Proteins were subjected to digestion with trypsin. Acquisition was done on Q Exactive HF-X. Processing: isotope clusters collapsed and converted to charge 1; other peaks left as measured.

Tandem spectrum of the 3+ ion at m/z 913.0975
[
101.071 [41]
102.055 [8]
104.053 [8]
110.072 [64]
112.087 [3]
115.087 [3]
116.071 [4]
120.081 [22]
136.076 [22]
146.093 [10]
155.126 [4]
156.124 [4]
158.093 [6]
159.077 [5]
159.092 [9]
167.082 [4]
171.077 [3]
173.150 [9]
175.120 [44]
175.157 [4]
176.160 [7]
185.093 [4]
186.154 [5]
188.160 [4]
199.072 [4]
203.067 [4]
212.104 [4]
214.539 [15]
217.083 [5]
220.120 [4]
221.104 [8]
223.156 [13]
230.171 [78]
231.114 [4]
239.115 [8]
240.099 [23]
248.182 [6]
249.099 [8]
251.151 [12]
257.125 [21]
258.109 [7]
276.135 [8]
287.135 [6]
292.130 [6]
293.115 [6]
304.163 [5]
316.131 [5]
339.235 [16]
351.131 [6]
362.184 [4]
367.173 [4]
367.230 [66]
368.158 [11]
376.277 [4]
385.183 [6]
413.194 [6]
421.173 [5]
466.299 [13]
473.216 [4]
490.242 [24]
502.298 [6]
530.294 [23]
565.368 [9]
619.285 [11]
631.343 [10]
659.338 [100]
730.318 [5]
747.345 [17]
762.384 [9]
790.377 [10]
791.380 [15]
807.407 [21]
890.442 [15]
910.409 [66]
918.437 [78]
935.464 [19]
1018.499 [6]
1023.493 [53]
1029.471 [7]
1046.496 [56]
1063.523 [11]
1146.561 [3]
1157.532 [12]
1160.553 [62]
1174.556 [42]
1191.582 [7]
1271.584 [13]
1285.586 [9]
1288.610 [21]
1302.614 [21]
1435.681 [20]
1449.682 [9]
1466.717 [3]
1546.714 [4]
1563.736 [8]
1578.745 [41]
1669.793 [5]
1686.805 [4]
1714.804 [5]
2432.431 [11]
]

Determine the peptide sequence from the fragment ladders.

Precursor (3+) at m/z 913.0975: neutral mass 2736.271 Da.

y ladder as read from the C-terminus, with water plus a proton (19.018) as the base:
y1 175.120: +156.102 = R
y2 304.163: +129.043 = E
y3 490.242: +186.079 = W
y4 619.285: +129.043 = E
y5 747.345: +128.060 = Q
y6 910.409: +163.064 = Y
y7 1023.493: +113.084 = L/I
y8 1160.553: +137.060 = H
y9 1288.610: +128.057 = Q
y10 1435.681: +147.071 = F
y11 1563.736: +128.055 = Q
From: last y ion; to: whole peptide (MH+); difference: 1173.54 = a gap that this step does not resolve

b ions read from the N-terminal end; the starting point is a proton (1.007):
b1 367.230: +366.223 = H with the terminal +229.16
b2 530.294: +163.064 = Y
b3 659.338: +129.044 = E
b4 790.377: +131.039 = M
b5 918.437: +128.060 = Q
b6 1046.496: +128.059 = Q
b7 1174.556: +128.060 = Q
b8 1302.614: +128.058 = Q
b9 1449.682: +147.068 = F
b11 1714.804: +265.122 = tentatively H + Q, order unknown

[TMT6plex]-HYEMQQQQFQHLYQEWER is the matched peptide, and its calculated mass is 2736.271 Da. These steps cannot tell L from I.

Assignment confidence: very high
Interpreted peaks: 101.071 [Imm-Q]; 102.055 [Imm-E]; 104.053 [Imm-M]; 110.072 [Imm-H]; 112.087 [Imm-R-NH3]; 120.081 [Imm-F]; 136.076 [Imm-Y]; 158.093 [y1-NH3]; 159.092 [Imm-W]; 175.120 [y1]; 223.156 [int HL-CO]; 230.171 [tag ion]; 240.099 [int QE-H2O]; 251.151 [int HL]; 257.125 [int QQ]; 258.109 [int QE]; 276.135 [int QF]; 287.135 [y2-NH3]; 292.130 [int YQ]; 293.115 [int YE]; 304.163 [y2]; 316.131 [int EW]; 339.235 [a1]; 367.230 [b1]; 385.183 [int QQQ]; 413.194 [int FQH]; 421.173 [int YQE]; 473.216 [y3-NH3]; 490.242 [y3]; 502.298 [a2]; 530.294 [b2]; 619.285 [y4]; 631.343 [a3]; 659.338 [b3]; 730.318 [y5-NH3]; 747.345 [y5]; 762.384 [a4]; 790.377 [b4]; 890.442 [a5]; 910.409 [y6]; 918.437 [b5]; 1018.499 [a6]; 1023.493 [y7]; 1029.471 [b6-NH3]; 1046.496 [b6]; 1146.561 [a7]; 1157.532 [b7-NH3]; 1160.553 [y8]; 1174.556 [b7]; 1271.584 [y9-NH3]; 1285.586 [b8-NH3]; 1288.610 [y9]; 1302.614 [b8]; 1435.681 [y10]; 1449.682 [b9]; 1546.714 [y11-NH3]; 1563.736 [y11]; 1686.805 [a11]; 1714.804 [b11]